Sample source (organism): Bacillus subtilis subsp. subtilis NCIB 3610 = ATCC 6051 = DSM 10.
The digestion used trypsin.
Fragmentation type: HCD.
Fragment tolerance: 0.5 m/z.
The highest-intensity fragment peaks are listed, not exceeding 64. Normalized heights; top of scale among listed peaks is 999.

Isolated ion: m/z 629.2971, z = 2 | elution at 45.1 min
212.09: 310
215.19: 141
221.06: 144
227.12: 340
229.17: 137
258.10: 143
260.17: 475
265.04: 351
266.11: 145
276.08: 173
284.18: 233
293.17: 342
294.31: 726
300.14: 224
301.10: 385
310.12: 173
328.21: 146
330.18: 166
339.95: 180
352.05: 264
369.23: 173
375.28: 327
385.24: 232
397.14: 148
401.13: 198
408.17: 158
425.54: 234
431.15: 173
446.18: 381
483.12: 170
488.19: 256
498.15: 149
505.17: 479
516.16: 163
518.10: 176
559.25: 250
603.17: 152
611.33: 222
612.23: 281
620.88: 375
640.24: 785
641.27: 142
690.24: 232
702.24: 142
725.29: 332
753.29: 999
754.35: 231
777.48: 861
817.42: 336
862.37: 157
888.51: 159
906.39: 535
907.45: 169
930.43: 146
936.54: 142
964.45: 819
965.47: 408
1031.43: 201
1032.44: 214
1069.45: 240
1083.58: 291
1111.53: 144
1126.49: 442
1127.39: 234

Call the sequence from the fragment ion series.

The precursor sits at m/z 629.2971 with charge 2+, so the neutral mass is 1256.580 Da.

y series | from C-terminus | start H2O + H+ (19.018):
y2 260.17: +241.15 = a gap that could be K/Q + L/I
y3 375.28: +115.11 = D
y4 446.18: +70.90 = A
y5 559.25: +113.07 = L/I
y6 690.24: +130.99 = M
y7 777.48: +87.24 = S
y8 906.39: +128.91 = E
y9 1069.45: +163.06 = Y
y10 1126.49: +57.04 = G
Spacing between the final y ion and MH+: 131.10 = M

b-ion series, N-terminus onward, starting at 1.007 (a proton):
b? 352.05: +351.04 = residues not identified by this step
b? 1111.53: +759.48 = residues not identified by this step
Taking water and the last b ion from MH+ leaves 128.05 = K/Q

The complement of y 260.17 lies 113.11 from b 1111.53: L/I

Answer: the peptide is MGYESMLADIK, with calculated mass 1256.578 Da. The ladders do not distinguish L from I or K from Q.

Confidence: firm
Peaks accounted for:
* 777.48 = y7+
* 906.39 = y8+
* 260.17 = y2+
* 1126.49 = y10+
* 446.18 = y4+
* 375.28 = y3+
* 352.05 = b3+
* 559.25 = y5+
* 1069.45 = y9+
* 1127.39 = y10+ M+1
* 690.24 = y6+
* 907.45 = y8+ M+1
* 1111.53 = b10+